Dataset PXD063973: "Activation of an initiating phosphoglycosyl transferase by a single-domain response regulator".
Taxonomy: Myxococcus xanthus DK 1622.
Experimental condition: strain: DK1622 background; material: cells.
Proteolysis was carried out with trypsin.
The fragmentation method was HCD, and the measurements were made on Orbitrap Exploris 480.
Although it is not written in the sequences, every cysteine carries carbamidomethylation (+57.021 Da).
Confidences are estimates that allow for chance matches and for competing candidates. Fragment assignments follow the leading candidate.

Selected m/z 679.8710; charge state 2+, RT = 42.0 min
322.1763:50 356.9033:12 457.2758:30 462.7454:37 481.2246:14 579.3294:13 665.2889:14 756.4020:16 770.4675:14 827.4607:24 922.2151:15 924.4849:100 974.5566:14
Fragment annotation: 924.4849 y8+; 322.1763 b3+; 462.7454 y8++; 756.4020 y6+; 665.2889 internal PAYDFA
Plausible peptides:
* [-17.0265]-QLPLPAYDFALK: fairly confident, 90%
Precursor mass error: -0.5 ppm; Cleavages seen: 3 of 11; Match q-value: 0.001; Organism: Myxococcus xanthus; Observed mass: 1357.727 Da